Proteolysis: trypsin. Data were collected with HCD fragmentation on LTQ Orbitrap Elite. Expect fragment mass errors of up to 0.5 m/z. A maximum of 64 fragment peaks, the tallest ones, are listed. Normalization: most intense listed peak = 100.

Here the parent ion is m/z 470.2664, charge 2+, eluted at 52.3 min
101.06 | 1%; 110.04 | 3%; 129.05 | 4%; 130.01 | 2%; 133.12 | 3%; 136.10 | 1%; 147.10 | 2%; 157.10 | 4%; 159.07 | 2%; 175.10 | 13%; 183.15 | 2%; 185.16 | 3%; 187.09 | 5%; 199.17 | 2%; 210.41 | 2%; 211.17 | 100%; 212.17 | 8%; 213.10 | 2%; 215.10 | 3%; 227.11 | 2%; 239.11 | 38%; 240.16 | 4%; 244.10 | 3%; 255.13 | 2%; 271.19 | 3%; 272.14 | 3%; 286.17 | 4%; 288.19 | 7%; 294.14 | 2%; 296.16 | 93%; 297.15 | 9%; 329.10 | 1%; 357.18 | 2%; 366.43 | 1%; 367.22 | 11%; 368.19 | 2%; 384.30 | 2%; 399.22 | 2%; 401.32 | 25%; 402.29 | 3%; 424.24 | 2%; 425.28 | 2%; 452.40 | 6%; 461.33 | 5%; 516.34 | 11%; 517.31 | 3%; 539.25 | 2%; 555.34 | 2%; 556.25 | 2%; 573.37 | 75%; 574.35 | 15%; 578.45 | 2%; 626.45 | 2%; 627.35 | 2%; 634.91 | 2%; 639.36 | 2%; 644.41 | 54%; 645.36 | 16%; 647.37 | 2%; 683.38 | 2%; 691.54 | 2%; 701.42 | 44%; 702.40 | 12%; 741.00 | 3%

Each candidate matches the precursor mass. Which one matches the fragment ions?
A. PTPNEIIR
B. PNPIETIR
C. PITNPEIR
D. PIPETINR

Answer: A

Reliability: strong
Assigned peaks: 157.10 -> y1-H2O, 175.10 -> y1, 199.17 -> b2, 271.19 -> y2-NH3, 288.19 -> y2, 296.16 -> b3, 401.32 -> y3, 402.29 -> y3 13C, 539.25 -> b5, 626.45 -> y5-H2O, 644.41 -> y5, 645.36 -> y5 13C